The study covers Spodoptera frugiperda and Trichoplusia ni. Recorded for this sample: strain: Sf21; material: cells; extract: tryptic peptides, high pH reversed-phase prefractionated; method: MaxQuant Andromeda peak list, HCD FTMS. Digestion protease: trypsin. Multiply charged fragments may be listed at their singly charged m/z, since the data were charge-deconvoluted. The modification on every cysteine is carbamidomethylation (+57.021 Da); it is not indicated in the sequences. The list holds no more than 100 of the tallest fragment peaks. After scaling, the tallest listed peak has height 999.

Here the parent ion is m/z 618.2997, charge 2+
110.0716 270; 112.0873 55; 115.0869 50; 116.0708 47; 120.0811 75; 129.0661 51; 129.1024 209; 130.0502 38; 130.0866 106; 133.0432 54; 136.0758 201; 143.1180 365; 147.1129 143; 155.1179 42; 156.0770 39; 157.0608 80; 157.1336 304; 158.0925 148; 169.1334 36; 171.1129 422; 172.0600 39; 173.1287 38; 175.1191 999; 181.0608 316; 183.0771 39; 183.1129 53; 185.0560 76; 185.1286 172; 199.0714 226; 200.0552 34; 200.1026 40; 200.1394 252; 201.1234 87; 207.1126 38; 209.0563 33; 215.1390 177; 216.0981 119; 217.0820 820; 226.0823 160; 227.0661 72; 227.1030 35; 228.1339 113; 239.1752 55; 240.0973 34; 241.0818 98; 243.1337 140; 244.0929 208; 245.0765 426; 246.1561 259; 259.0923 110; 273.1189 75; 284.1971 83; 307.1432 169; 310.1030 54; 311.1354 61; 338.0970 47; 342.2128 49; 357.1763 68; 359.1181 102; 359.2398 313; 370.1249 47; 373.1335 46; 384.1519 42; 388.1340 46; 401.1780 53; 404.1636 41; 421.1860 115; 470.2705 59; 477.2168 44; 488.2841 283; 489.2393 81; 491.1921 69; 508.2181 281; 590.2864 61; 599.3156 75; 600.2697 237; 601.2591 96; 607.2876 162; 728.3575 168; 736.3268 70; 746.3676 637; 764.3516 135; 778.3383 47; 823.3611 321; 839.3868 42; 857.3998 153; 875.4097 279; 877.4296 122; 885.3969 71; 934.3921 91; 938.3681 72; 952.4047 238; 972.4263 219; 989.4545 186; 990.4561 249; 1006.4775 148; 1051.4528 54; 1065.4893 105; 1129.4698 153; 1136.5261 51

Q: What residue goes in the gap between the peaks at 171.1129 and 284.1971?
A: Gap: 113.0842 | Match: leucine or isoleucine (L/I) | Residue mass: 113.0841

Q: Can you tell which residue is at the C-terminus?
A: K, lysine.

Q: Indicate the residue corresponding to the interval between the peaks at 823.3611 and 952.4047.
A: Difference 129.0436, in line with glutamate (E) (residue mass 129.0426).

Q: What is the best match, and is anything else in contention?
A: VALESEVSNCK
Probability: 0.99

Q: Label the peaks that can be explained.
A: y1 = 147.11; y2 = 307.14; y3 = 421.19; y4 = 508.22; y5 = 607.29; y6 = 736.33; y7 = 823.36; y8 = 952.40; y9 = 1065.49; y10 = 1136.53; b2 = 171.11; b3 = 284.20; y1-H2O = 129.10; y1-NH3 = 130.09; y3-NH3 = 404.16; y4-NH3 = 491.19; y8-H2O = 934.39; a2 = 143.12; C(cam) immonium = 133.04

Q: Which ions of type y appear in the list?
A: y1, y2, y3, y4, y5, y6, y7, y8, y9 and y10.

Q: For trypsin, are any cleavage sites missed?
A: No missed sites.

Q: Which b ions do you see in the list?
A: b2 and b3.